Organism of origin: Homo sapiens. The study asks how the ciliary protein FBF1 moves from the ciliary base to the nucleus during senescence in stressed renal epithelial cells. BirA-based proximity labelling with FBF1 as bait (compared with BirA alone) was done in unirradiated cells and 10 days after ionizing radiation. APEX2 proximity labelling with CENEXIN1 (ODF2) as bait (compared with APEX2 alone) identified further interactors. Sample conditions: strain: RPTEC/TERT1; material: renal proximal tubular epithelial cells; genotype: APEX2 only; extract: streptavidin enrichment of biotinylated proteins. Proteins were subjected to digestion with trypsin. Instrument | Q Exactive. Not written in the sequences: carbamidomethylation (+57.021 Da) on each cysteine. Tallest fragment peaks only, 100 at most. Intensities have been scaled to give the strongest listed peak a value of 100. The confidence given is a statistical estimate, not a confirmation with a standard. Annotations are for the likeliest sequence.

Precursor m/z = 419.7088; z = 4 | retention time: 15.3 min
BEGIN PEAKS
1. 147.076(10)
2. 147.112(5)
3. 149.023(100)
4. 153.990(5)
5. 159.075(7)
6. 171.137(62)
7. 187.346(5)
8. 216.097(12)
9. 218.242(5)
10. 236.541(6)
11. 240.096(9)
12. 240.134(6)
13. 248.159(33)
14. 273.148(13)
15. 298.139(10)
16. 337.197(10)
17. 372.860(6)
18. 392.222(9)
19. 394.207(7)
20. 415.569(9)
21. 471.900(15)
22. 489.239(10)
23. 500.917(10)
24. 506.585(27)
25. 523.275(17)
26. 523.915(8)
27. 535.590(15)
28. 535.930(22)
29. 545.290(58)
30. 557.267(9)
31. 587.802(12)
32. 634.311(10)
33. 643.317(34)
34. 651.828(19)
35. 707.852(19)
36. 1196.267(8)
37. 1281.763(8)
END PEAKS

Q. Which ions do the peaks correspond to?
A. 147.112 y1 +K | 248.159 y2 +T | 545.290 y5 +PAE | 273.148 y5^2+ | 337.197 y6^2+ +K | 523.275 y9^2+ +KED | 587.802 y10^2+ +E | 651.828 y11^2+ +Q | 506.585 y13^3+ +SQ | 535.590 y14^3+ +S | 159.075 b2 +AS | 643.317 y11-NH3^2+ | 557.267 b10-H2O^2+ | 216.097 internal SQ | 298.139 internal PAE

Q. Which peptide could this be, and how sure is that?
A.
- ASSQQEKEDKPAETK, probability 0.99

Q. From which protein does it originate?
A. LIM domain and actin-binding protein 1 (LIMA1, Q9UHB6), residues 512 to 526.

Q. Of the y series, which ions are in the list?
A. y1, y2, y5, y6, y9, y10, y11, y13 and y14.